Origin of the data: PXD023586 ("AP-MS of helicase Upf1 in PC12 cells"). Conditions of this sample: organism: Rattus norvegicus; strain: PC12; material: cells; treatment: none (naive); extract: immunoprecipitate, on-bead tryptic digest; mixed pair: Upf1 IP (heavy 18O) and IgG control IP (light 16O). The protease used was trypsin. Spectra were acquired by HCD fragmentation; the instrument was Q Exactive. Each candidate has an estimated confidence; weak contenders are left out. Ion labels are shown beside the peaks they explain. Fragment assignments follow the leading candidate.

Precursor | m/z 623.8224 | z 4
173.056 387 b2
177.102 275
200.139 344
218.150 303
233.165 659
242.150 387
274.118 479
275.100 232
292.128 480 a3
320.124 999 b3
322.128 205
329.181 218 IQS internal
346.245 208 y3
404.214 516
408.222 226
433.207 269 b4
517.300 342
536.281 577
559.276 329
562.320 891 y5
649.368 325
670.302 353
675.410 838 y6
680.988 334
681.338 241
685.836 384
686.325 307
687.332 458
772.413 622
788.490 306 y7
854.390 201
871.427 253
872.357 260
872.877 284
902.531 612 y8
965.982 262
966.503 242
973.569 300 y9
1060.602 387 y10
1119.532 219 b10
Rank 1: N[+0.9840]GFIQSLKDDPSQSANLLSEAKK with an M+1 precursor (prob. 0.85) or another sequence or form (prob. 0.15)
Modifications: deamidation on N1; Backbone bonds with an ion: 11 of 22; Stretches of unproven order: N1-G2, Q5-D10, P11-Q13, S19-E20, A21-K23